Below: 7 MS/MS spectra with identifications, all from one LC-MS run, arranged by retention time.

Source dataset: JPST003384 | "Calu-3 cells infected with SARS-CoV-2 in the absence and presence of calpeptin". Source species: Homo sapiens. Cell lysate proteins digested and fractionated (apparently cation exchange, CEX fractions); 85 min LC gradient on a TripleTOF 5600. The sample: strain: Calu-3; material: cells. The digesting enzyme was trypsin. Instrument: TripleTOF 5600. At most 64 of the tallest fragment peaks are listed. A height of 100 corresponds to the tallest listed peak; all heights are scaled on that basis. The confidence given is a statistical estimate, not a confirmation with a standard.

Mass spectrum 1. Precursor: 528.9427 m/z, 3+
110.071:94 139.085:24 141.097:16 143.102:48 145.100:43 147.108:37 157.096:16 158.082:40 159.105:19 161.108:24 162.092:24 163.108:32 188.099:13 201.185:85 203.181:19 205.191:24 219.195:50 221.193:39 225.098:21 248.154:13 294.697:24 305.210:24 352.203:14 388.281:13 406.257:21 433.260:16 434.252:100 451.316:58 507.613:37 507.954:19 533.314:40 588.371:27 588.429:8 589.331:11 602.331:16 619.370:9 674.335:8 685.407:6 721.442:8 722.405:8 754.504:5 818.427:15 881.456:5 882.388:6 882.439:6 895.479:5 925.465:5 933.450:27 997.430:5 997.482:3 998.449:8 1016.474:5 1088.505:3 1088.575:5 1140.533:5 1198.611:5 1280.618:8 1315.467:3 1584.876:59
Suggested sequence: [+304.2054]-EVSM[+15.9949]DDHK[+304.2054]
Posterior probability: 99%
Interpreted peaks: 434.252 is b1 | 110.071 is immonium H | 451.316 is y1 | 533.314 is b2 | 588.371 is y2 | 305.210 is whole tag | 406.257 is a1 | 602.331 is b3-H2O | 818.427 is y4 | 352.203 is y3++ | 997.430 is b6

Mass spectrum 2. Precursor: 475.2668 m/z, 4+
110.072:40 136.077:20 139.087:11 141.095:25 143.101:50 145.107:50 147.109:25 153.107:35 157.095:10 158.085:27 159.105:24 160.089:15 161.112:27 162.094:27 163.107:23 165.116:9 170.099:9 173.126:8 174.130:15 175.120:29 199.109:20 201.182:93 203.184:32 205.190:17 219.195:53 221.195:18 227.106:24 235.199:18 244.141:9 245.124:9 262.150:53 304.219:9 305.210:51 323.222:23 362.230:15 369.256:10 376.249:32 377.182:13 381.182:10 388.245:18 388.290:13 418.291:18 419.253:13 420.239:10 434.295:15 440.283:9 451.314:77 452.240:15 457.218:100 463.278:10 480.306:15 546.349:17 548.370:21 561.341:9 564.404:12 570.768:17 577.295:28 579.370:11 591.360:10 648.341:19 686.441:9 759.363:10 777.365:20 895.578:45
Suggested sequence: [+304.2054]-TGK[+304.2054]PEEASLDSR
Posterior probability: 99%
Interpreted peaks: 262.150 is y2 | 305.210 is whole tag | 895.578 is b3 | 175.120 is y1 | 577.295 is y5 | 777.365 is y7 | 648.341 is y6 | 377.182 is y3 | 463.278 is b2 | 759.363 is y7-H2O | 561.341 is b5++ | 245.124 is y2-NH3 | 244.141 is y2-H2O

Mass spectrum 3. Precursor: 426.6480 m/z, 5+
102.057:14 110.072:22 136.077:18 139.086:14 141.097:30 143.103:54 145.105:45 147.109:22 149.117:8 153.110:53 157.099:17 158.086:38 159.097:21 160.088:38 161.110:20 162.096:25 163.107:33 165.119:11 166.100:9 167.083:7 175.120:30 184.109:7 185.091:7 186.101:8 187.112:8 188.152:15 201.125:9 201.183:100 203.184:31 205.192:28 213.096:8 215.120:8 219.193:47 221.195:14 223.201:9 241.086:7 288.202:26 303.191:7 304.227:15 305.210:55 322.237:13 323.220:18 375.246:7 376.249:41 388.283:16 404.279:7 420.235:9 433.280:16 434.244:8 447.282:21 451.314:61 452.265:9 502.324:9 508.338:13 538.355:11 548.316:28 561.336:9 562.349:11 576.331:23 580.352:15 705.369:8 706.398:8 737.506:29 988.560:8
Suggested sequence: [+304.2054]-AAEEPSK[+304.2054]VEEK[+304.2054]
Posterior probability: 90%
Interpreted peaks: 451.314 is y1 | 305.210 is whole tag | 376.249 is b1 | 576.331 is b3 | 447.282 is b2 | 580.352 is y2 | 562.349 is y2-H2O | 705.369 is b4

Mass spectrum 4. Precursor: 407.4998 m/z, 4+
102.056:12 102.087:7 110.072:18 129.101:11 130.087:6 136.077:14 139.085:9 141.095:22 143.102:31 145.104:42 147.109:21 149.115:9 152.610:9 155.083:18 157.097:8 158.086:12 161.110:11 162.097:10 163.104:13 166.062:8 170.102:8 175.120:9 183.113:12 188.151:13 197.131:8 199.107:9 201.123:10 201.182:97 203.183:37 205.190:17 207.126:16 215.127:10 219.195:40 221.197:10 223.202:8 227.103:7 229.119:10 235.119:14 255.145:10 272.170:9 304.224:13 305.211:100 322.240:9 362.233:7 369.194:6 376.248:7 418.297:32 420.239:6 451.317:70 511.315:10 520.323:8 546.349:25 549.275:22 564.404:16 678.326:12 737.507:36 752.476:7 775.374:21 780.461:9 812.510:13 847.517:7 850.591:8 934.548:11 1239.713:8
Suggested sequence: [+304.2054]-LQPHPGLEK[+304.2054]
Posterior probability: 95%
Interpreted peaks: 305.211 is whole tag | 451.317 is y1 | 418.297 is b1 | 546.349 is b2 | 110.072 is immonium H | 102.056 is immonium E | 934.548 is b6 | 780.461 is b4 | 847.517 is y5

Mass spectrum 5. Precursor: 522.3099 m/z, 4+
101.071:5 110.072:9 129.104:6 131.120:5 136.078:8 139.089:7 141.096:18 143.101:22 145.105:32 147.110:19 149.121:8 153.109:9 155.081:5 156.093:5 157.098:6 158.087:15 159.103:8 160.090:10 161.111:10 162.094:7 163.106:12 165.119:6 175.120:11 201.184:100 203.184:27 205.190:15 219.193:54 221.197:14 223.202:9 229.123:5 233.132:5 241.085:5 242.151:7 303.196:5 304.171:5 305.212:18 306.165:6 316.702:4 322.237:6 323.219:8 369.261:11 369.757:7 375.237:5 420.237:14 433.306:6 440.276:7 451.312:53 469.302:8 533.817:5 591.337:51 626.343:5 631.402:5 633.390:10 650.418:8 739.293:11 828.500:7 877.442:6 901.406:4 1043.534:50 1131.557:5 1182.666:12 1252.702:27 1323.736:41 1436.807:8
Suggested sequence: [+304.2054]-K[+304.2054]AEEDAALQAK[+304.2054]
Posterior probability: 99%
Interpreted peaks: 451.312 is y1 | 591.337 is b5++ | 1323.736 is b7 | 1252.702 is b6 | 305.212 is whole tag | 369.261 is b1++ | 633.390 is y3-NH3 | 650.418 is y3 | 469.302 is b3++ | 1436.807 is b8 | 433.306 is y1-H2O | 101.071 is immonium Q | 533.817 is b4++

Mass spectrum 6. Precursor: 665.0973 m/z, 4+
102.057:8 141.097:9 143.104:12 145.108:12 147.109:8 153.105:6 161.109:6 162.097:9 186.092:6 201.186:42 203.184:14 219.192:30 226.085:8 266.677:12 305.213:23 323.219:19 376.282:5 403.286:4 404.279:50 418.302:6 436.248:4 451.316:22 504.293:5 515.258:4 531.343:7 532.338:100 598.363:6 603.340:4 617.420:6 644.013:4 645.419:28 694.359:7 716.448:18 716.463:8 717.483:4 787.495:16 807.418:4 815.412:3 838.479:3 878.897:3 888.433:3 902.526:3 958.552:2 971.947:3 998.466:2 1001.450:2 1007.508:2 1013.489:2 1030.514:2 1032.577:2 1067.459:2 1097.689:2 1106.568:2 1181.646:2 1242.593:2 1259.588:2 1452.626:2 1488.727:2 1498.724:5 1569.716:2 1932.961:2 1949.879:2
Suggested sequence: [+304.2054]-VQIAANEETQEREEQM[+15.9949]K[+304.2054]
Posterior probability: 99%
Interpreted peaks: 532.338 is b2 | 404.279 is b1 | 645.419 is b3 | 305.213 is whole tag | 451.316 is y1 | 787.495 is b5 | 716.463 is b4 | 598.363 is y2 | 617.420 is a3 | 1498.724 is y9 | 376.282 is a1 | 515.258 is TQER internal | 998.466 is y14-NH3++ | 1030.514 is b15++

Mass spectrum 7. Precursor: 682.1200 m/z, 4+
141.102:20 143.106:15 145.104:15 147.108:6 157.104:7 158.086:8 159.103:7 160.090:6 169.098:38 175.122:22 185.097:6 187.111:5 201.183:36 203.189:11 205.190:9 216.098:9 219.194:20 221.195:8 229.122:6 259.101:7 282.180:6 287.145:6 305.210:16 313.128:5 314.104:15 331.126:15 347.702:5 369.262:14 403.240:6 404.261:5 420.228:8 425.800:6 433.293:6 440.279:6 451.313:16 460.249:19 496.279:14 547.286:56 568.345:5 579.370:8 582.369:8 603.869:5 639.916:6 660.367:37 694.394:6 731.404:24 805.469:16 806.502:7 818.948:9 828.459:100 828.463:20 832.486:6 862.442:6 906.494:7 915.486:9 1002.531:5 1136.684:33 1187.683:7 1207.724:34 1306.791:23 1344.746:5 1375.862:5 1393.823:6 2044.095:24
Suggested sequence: [+304.2054]-K[+304.2054]LGNDAVSQDSSSPALSGVER
Posterior probability: 99%
Interpreted peaks: 828.459 is y8 | 547.286 is y5 | 169.098 is PA internal | 660.367 is y6 | 1207.724 is b6 | 1136.684 is b5 | 731.404 is y7 | 1306.791 is b7 | 175.122 is y1 | 141.102 is PA-CO internal | 460.249 is y4 | 305.210 is whole tag | 331.126 is SQD internal | 369.262 is b1++ | 915.486 is y9 | 818.948 is b10++ | 216.098 is SQ internal | 282.180 is PAL internal | 425.800 is b2++ | 1393.823 is b8 | 1002.531 is y10